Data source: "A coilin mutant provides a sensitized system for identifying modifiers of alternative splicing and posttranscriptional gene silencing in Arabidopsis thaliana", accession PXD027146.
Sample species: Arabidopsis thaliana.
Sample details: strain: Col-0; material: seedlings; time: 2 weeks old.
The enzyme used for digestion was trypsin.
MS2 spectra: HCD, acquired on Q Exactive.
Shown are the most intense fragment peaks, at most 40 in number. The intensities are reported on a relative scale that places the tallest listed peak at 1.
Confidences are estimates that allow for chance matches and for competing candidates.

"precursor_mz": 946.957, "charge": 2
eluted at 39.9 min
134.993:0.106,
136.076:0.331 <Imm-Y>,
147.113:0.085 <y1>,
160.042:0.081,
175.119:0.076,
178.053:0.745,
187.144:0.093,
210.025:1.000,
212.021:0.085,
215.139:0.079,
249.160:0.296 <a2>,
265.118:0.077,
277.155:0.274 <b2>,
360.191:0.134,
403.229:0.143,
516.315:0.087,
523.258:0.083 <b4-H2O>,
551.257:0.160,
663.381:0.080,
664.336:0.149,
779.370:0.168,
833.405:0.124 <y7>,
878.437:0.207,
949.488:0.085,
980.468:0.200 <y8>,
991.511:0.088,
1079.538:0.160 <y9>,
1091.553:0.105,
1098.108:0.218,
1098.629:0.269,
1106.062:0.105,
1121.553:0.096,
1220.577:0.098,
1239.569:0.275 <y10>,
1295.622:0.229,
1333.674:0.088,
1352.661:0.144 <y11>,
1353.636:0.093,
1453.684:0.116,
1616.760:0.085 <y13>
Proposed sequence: YLYTLC[+57.0215]VFDQEKADK (confident)
Modifications: carbamidomethylation on C6 | Elemental formula: C86H129N19O27S | Share of listed intensity explained: 29% | Bonds covered: 7 of 14 | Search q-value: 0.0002 | Measured neutral mass: 1891.899 Da